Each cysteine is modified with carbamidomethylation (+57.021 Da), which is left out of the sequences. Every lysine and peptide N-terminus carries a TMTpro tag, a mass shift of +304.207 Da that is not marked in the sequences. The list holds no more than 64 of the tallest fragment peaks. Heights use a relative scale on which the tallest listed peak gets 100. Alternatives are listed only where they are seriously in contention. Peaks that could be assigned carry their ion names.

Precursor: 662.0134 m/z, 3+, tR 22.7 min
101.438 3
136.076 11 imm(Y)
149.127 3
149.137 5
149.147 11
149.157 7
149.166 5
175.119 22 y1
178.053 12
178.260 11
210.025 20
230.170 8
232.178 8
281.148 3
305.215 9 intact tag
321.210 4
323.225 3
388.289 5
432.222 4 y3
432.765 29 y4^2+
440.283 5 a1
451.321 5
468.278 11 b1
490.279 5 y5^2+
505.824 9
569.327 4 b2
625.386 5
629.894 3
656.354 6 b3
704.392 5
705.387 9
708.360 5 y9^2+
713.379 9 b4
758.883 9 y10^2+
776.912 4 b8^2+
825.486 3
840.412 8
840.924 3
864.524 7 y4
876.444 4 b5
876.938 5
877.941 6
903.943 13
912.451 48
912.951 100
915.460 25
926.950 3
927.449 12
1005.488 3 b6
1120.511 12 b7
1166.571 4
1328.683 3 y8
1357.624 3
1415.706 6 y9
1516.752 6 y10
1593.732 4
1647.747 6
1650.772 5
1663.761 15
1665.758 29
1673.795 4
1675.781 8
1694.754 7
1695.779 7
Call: YTSGYEDKQER (prob. 99%)
PTMs: only the fixed ones
Theoretical neutral mass: 1983.0195 Da
Error: -0.6 ppm
Backbone bonds with an ion: 9 of 10
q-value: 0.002
Protein: Actin-binding LIM protein 1 (Ablim1, Q8K4G5)
Taxon: Mus musculus
Residues the ladder does not order: Q9-E10

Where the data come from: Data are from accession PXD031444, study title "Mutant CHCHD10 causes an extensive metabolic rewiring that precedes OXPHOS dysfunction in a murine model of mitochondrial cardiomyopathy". Derived from Mus musculus. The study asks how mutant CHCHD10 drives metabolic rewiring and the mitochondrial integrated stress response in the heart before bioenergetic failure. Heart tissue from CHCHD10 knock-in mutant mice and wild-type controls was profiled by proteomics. Protease for the digest: trypsin. Setup: Orbitrap Fusion Lumos, HCD.